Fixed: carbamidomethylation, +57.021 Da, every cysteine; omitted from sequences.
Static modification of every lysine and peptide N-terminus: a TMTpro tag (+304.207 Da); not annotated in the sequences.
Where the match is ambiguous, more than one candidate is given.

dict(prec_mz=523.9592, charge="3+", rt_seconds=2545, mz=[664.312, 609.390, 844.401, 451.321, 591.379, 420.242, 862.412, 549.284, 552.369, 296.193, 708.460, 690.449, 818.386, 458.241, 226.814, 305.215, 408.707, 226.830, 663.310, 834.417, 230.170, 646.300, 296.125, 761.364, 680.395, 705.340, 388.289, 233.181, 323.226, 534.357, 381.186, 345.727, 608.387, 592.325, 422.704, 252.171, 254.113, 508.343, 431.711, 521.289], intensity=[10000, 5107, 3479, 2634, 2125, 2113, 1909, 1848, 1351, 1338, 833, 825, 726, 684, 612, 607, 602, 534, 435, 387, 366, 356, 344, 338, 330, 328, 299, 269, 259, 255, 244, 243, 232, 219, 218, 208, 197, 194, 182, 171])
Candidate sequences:
  N[Deamidated]EDPTVGTK (99%)
Modified residues: deamidation on N1
Chemical formula: C55[13C]14H114N12[15N]4O24
Precursor error: +0.9 ppm
Bonds covered: 8 of 8
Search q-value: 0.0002
Organism: Bdellovibrio bacteriovorus
Neutral mass: 1568.856 Da
Residues the ladder does not order: none
Assigned peaks: 451.32 y1, 552.37 y2, 609.39 y3, 708.46 y4, 420.24 b1, 549.28 b2, 664.31 b3, 761.36 b4, 862.41 b5, 534.36 y2-H2O, 591.38 y3-H2O, 296.19 y3-H2O++, 690.45 y4-H2O, 345.73 y4-H2O++, 646.30 b3-H2O, 844.40 b5-H2O, 521.29 a2, 834.42 a5, 305.22 cleaved tag

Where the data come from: The proteins underwent trypsin digestion. The instrument used was Orbitrap Fusion Lumos.